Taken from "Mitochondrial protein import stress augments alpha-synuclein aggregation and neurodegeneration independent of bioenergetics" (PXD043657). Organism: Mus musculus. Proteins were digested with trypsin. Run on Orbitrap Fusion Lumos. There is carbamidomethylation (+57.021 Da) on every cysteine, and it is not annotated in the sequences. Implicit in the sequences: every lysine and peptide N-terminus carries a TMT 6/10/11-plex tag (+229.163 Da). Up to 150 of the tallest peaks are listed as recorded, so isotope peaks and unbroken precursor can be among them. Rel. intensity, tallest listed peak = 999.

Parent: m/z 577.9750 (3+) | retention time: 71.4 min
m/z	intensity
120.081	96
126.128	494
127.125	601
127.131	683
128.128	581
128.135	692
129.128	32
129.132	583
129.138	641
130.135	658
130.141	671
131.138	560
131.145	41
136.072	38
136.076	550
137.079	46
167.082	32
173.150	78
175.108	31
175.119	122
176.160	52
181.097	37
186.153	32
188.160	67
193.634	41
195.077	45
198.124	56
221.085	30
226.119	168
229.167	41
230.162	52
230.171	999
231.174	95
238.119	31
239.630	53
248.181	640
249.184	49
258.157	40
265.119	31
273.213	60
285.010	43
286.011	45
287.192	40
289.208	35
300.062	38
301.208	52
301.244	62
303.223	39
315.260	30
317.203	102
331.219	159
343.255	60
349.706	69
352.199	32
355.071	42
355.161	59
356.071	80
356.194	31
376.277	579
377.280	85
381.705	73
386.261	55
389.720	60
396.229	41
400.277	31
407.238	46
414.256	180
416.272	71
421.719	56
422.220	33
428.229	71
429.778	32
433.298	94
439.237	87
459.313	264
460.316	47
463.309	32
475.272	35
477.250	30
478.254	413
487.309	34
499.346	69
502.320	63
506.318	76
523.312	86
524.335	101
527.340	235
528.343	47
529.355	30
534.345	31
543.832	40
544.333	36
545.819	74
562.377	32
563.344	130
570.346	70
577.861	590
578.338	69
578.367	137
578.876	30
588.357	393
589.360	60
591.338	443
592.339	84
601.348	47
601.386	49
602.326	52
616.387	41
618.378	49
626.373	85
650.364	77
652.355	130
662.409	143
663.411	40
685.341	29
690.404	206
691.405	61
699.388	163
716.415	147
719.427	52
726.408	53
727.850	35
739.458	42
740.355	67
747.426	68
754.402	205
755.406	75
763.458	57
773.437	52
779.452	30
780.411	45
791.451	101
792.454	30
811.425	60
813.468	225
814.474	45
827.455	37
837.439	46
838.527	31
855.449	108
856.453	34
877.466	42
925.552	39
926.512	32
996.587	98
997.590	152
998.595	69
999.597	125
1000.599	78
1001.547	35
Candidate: TM[+15.9949]LYTPQEM[+15.9949]K
Chance of being right: 99%
Modified residues: oxidation on M2 and oxidation on M9 | Formula: C70[13C]8H128N14[15N]2O23S2 | Precursor mass error: +2.5 ppm | Share of listed intensity explained: 66% | Bonds covered: 9 of 9 | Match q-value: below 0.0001
Matched peaks:
376.277 → y1+
523.312 → y2+
652.355 → y3+
780.411 → y4+
877.466 → y5+
439.237 → y5++
331.219 → b1+
478.254 → b2+
591.338 → b3+
754.402 → b4+
855.449 → b5+
459.313 → y2-CH4SO+
588.357 → y3-CH4SO+
716.415 → y4-CH4SO+
381.705 → y4-H2O++
813.468 → y5-CH4SO+
407.238 → y5-CH4SO++
414.256 → b2-CH4SO+
527.340 → b3-CH4SO+
690.404 → b4-CH4SO+
791.451 → b5-CH4SO+
837.439 → b5-H2O+
303.223 → a1+
563.344 → a3+
726.408 → a4+
827.455 → a5+
355.161 → int(PQE)
136.076 → imm(Y)
230.171 → tag ion
126.128 → reporter ion
127.125 → reporter ion
127.131 → reporter ion
128.128 → reporter ion
128.135 → reporter ion
129.128 → reporter ion
129.132 → reporter ion
129.138 → reporter ion
130.135 → reporter ion
130.141 → reporter ion
131.138 → reporter ion
131.145 → reporter ion
137.079 → imm(Y) M+1
231.174 → tag ion M+1
377.280 → y1+ M+1
460.316 → y2-CH4SO+ M+1
528.343 → b3-CH4SO+ M+1
589.360 → y3-CH4SO+ M+1
592.339 → b3+ M+1
691.405 → b4-CH4SO+ M+1
755.406 → b4+ M+1
792.454 → b5-CH4SO+ M+1
814.474 → y5-CH4SO+ M+1
856.453 → b5+ M+1